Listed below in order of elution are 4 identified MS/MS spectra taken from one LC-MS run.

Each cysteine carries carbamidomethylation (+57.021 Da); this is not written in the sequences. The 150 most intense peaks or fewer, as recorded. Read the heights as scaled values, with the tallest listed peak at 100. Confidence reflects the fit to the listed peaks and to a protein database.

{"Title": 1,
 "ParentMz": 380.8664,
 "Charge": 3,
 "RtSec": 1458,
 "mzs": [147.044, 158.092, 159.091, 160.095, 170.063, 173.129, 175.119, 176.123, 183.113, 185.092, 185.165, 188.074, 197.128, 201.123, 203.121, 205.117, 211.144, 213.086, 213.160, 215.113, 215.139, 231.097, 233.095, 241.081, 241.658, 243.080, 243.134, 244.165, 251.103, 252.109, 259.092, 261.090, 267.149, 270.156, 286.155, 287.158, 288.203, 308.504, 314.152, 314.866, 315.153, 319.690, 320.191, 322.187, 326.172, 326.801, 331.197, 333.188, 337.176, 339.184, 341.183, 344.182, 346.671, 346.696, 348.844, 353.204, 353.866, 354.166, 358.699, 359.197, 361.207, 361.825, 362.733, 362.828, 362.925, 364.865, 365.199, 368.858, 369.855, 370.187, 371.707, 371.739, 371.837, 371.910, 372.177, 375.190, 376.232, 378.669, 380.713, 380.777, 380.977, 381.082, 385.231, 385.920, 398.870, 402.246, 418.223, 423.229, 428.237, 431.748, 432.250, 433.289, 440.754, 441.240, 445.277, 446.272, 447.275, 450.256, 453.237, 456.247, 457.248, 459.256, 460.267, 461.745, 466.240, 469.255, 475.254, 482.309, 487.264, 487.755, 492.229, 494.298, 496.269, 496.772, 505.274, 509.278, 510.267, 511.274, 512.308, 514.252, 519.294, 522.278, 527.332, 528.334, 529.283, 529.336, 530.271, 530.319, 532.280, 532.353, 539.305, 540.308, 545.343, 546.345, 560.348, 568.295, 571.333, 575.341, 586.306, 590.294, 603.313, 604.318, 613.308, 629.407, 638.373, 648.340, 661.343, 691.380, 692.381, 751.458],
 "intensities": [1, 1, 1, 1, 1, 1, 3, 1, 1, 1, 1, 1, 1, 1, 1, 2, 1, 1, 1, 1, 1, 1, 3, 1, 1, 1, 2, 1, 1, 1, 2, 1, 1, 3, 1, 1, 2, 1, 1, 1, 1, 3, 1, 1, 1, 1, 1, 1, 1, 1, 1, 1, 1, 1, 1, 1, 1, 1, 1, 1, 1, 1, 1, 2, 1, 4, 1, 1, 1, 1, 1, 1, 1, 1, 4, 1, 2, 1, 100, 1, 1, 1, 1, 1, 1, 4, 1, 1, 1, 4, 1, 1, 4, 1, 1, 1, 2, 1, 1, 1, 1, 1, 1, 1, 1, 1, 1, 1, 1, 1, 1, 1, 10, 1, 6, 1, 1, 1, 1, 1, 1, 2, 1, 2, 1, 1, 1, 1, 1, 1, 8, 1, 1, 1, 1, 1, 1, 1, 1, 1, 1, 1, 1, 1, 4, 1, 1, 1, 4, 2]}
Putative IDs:
1. MEELVHNIR	firm, 99%
Calculated monoisotopic mass: 1139.5757 Da; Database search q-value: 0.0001; Taxon: Toxoplasma gondii; Order taken from the database: none
Peak labels: [(496.269, "y8-H2O^2"), (539.305, "y4"), (505.274, "y8^2"), (402.246, "y3"), (440.754, "y7^2"), (372.177, "internal-EEL"), (431.748, "y7-H2O^2"), (638.373, "y5"), (270.156, "y4^2"), (175.119, "y1"), (319.690, "y5^2"), (233.095, "a2"), (751.458, "y6"), (376.232, "y6^2"), (259.092, "internal-EE"), (243.134, "internal-EL"), (288.203, "y2"), (522.278, "y4-NH3"), (215.139, "internal-EL-CO"), (185.165, "internal-LV-CO"), (354.166, "internal-EEL-H2O"), (231.097, "internal-EE-CO"), (432.250, "y7-H2O^2 isotope"), (375.190, "precursor-NH3^3"), (261.090, "b2"), (496.772, "y8-H2O^2 isotope"), (213.160, "internal-LV"), (540.308, "y4 isotope"), (241.081, "internal-EE-H2O"), (320.191, "y5^2 isotope"), (176.123, "y1 isotope"), (158.092, "y1-NH3"), (252.109, "internal-HN"), (243.080, "b2-H2O")]

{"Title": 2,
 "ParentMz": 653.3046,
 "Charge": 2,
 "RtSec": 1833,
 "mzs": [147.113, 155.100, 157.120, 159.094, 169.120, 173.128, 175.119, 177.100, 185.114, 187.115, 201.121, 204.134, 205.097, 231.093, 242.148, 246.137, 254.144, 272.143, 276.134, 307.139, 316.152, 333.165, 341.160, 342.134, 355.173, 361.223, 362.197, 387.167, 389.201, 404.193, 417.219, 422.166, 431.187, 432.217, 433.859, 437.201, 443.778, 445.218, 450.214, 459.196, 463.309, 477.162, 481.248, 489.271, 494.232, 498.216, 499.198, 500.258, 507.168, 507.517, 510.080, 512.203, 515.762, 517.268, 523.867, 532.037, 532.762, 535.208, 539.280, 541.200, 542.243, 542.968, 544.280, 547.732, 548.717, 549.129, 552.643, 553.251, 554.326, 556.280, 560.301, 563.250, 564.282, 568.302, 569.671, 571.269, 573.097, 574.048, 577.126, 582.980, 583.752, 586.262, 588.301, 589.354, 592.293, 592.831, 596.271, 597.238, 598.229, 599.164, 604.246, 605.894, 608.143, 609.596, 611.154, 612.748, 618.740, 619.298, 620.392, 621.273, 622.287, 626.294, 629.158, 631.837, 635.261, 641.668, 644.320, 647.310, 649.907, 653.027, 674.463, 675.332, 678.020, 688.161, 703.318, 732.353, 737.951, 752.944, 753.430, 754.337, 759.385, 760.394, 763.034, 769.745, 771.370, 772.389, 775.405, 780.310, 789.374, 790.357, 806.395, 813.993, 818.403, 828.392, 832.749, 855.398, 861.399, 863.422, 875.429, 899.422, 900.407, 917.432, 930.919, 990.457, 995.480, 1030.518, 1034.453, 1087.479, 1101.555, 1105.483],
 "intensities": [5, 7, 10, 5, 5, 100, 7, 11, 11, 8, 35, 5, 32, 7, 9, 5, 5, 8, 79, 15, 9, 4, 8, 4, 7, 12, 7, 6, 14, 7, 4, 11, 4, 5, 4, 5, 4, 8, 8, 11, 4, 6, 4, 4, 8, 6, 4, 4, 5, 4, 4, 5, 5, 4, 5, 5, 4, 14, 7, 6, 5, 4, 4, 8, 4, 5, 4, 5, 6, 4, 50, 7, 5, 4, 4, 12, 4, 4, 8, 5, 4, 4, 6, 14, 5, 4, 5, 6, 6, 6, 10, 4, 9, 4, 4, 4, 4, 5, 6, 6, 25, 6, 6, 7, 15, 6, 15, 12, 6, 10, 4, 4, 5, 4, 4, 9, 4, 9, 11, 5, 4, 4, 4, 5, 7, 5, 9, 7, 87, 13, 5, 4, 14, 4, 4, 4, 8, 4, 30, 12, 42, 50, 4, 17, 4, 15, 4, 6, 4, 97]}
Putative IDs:
1. TVDDGPVSLDCK	firm, 99%
Calculated monoisotopic mass: 1304.5918 Da; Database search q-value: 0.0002; Taxon: Toxoplasma gondii; Order taken from the database: T1-V2, P6-V7, S8-L9
Peak labels: [(173.128, "a2"), (1105.483, "y10"), (201.121, "b2"), (875.429, "y8"), (622.287, "y5"), (990.457, "y9"), (307.139, "y2"), (818.403, "y7"), (422.166, "y3"), (316.152, "b3"), (1087.479, "y10-H2O"), (553.251, "y10^2"), (147.113, "y1")]
Apparently also in the isolation window: GFAIQGGDPTGTGK, 2+, precursor 653.33. Ions: y2 204.134, b2 205.097, b3 276.134, y6 560.301, y7 675.332, y8 732.353, y9 789.374, y10 917.432, y11 1030.518, y12 1101.555

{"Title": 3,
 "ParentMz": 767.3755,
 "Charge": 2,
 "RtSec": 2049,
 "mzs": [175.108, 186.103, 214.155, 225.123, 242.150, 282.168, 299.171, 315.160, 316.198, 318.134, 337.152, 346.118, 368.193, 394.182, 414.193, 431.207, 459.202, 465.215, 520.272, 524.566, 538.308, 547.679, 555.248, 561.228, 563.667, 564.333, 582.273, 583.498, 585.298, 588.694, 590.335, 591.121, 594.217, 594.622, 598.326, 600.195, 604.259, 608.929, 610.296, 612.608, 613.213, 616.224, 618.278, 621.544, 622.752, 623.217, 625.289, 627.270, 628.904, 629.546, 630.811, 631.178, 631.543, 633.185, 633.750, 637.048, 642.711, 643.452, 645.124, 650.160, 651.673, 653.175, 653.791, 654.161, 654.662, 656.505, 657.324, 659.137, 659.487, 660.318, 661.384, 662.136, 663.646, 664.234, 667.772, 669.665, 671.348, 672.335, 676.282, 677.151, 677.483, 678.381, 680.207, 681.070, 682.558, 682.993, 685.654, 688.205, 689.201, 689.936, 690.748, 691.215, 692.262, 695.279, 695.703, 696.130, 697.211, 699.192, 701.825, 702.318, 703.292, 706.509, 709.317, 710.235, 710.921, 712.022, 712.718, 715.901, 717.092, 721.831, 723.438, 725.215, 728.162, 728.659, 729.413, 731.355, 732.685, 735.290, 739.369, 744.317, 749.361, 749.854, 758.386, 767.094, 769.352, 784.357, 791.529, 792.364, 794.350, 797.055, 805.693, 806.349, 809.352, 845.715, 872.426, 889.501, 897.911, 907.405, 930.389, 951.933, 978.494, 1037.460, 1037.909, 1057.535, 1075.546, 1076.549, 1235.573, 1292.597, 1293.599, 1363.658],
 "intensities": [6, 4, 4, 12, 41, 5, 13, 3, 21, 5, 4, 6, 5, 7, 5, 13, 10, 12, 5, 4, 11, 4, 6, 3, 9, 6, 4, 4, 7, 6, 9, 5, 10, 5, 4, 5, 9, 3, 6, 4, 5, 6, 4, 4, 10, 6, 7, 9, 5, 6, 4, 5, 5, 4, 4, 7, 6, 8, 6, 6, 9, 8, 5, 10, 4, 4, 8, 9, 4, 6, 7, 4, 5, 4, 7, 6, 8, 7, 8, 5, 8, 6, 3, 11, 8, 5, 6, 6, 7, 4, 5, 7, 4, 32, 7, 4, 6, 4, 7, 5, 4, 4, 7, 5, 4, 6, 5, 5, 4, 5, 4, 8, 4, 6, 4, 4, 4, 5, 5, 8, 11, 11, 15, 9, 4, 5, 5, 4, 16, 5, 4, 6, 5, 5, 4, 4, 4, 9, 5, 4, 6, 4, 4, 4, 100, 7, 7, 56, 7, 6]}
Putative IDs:
1. IQGCPALVTEACSK	good, 90%
Calculated monoisotopic mass: 1532.7327 Da; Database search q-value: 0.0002; Taxon: Toxoplasma gondii; Order taken from the database: I1-Q2, A6-E10, A11-K14
Peak labels: [(1075.546, "y10"), (1292.597, "y12"), (242.150, "b2"), (299.171, "b3"), (431.207, "a4"), (225.123, "b2-NH3"), (465.215, "y4"), (459.202, "b4"), (701.825, "y13-H2O^2"), (1293.599, "y12 isotope"), (1235.573, "y11"), (1076.549, "y10 isotope"), (346.118, "internal-QGC"), (978.494, "y9"), (702.318, "y13-NH3^2"), (214.155, "a2"), (1057.535, "y10-H2O")]

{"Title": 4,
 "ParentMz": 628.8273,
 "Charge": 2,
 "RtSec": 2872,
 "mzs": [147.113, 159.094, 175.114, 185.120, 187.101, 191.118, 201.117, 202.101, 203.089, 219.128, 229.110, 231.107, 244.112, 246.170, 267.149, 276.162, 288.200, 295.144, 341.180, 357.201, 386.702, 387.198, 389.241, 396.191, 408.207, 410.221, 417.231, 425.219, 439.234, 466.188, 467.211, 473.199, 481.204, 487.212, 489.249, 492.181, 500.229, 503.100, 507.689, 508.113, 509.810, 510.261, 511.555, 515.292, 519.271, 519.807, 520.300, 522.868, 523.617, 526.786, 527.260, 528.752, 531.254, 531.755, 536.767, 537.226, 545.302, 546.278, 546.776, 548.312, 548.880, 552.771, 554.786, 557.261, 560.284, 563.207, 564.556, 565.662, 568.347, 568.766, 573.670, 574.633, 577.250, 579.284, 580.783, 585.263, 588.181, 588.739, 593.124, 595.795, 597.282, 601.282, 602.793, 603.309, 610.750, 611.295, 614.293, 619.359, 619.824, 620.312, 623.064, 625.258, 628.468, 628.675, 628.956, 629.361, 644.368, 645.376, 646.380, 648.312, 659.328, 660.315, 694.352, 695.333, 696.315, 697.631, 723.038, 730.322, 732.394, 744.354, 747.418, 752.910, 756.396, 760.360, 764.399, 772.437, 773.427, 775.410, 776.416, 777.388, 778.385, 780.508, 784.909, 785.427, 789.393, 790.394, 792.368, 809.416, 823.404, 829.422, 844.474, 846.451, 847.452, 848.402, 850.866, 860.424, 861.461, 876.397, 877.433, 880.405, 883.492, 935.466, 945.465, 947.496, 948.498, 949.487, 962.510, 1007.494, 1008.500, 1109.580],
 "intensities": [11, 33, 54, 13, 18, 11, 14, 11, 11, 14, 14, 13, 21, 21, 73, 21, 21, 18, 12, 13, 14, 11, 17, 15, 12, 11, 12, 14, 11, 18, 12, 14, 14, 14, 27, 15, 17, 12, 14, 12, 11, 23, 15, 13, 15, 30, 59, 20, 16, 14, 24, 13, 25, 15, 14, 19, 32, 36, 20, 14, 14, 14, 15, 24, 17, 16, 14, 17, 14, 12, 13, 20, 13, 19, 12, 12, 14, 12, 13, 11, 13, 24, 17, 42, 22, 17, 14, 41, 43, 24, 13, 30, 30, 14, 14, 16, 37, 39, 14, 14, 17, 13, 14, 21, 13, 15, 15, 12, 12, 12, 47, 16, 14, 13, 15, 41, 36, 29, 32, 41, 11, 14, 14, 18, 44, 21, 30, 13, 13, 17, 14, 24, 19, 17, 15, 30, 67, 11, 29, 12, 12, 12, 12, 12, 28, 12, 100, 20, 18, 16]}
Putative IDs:
1. FFTNQVMITR	firm, 99%
Calculated monoisotopic mass: 1255.6383 Da; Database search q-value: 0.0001; Taxon: Toxoplasma gondii; Order taken from the database: V6-R10
Peak labels: [(962.510, "y8"), (267.149, "a2"), (861.461, "y7"), (747.418, "y6"), (619.824, "precursor-H2O^2"), (619.359, "y5"), (620.312, "precursor-NH3^2"), (295.144, "b2"), (1109.580, "y9"), (396.191, "b3")]

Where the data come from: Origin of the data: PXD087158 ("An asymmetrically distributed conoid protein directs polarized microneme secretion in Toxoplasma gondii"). Taxon: Toxoplasma gondii ME49. Biotinylated proteins enriched on streptavidin magnetic beads, separated by SDS-PAGE, in-gel reduced, alkylated and trypsin-digested; peptides analysed by LC-MS/MS on Orbitrap Astral and Orbitrap Eclipse. Digestion was done with trypsin.